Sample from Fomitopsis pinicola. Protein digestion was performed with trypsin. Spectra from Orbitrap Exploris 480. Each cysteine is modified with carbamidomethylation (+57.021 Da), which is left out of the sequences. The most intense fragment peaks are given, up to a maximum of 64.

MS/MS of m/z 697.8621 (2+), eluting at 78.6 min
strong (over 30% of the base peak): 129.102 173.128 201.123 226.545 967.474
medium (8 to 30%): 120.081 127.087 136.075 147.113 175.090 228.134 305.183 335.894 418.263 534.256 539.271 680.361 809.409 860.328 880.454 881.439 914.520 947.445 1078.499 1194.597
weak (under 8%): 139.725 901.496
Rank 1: SLVQSAEDFLGTK, 99%
Modified residues: none
Theoretical neutral mass: 1393.7089 Da
Share of listed intensity explained: 62%
Bonds covered: 8 of 12
What each peak is: F immonium = 120.081, y1-H2O+ = 129.102, y1+ = 147.113, a2+ = 173.128, b2+ = 201.123, int VQ = 228.134, y3+ = 305.183, y4+ = 418.263, y10-H2O++ = 539.271, y6+ = 680.361, y7+ = 809.409, y8+ = 880.454, y9+ = 967.474, y10-NH3+ = 1078.499, y11+ = 1194.597